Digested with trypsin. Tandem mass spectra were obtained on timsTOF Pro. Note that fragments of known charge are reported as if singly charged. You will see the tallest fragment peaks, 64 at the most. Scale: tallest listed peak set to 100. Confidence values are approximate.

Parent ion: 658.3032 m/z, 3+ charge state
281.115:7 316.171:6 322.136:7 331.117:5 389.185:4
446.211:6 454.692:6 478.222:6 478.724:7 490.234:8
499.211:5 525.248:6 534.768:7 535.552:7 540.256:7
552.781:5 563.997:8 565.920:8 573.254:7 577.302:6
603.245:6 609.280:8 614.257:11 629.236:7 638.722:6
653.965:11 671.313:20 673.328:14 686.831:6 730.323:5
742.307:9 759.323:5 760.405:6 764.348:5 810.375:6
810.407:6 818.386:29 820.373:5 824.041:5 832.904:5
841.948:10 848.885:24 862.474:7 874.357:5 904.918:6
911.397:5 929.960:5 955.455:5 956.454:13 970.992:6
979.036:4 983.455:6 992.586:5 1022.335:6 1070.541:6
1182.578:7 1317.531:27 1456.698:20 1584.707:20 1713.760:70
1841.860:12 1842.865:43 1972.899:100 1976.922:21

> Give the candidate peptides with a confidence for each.
MKEESWNIHFFEYGR (confidence 0.99)

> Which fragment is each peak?
389.19 b3 | 478.22 y7^2+ | 478.72 y7^2+ 13C | 534.77 y8^2+ | 671.31 y5 | 818.39 y6 | 848.89 y13-NH3^2+ | 955.46 y7 | 1182.58 y9 | 1584.71 y12 | 1713.76 y13 | 1841.86 y14 | 1972.90 parent

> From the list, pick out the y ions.
y5, y6, y7, y8, y9, y12, y13 and y14.

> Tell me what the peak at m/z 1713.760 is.
The ion at m/z 1713.760 is y13, corresponding to the last 13 residues (EESWNIHFFEYGR), charge 1+.

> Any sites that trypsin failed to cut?
1, after K2.

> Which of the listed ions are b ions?
b3.